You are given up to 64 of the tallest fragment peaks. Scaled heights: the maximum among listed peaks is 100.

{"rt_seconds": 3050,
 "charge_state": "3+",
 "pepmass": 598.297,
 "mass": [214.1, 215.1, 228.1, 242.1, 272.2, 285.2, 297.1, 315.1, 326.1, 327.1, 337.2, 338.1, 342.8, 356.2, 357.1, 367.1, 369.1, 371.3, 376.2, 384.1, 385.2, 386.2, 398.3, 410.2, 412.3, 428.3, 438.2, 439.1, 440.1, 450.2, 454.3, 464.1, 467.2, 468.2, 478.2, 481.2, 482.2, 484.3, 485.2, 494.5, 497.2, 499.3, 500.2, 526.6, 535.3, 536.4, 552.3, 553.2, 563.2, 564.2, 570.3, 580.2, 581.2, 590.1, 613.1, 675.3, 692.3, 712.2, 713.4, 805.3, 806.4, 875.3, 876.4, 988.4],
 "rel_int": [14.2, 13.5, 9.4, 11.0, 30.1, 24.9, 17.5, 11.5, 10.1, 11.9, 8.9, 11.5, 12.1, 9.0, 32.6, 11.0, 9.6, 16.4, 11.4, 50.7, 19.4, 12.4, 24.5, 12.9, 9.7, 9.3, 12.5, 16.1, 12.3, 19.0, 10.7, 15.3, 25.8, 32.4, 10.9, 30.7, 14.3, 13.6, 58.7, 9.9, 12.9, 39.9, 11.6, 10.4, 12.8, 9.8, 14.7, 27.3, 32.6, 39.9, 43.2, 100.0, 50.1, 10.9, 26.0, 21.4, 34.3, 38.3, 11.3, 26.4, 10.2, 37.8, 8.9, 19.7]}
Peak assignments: 376.2 (y4), 564.2 (y6), 692.3 (y7), 805.3 (y8), 613.1 (b5), 712.2 (b6), 357.1 (b6²⁺), 875.3 (b7), 438.2 (b7²⁺), 988.4 (b8), 713.4 (b6+i), 806.4 (y8+i), 876.4 (b7+i)
Proposed peptide: DHSC[Carbamidomethyl]IVYLLQGMSAAK
Estimated confidence: confident, 99%
Mods: carbamidomethylation on C4
Calculated monoisotopic mass: 1791.8648 Da
Bonds covered: 7 of 15
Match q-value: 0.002
Organism: Bacillus subtilis
Measured neutral mass: 1791.869 Da
Order taken from the database: D1-I5, G11-M12, S13-K16

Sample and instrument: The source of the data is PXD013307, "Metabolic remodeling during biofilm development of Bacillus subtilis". Source organism: Bacillus subtilis subsp. subtilis NCIB 3610 = ATCC 6051 = DSM 10. Sample conditions: strain: NCIB 3610; material: pellicle biofilm cells; time: 32 h. Enzyme used for proteolysis: trypsin. How were the ions fragmented? By HCD. Fragments were measured at unit resolution, so match them within 0.5 m/z.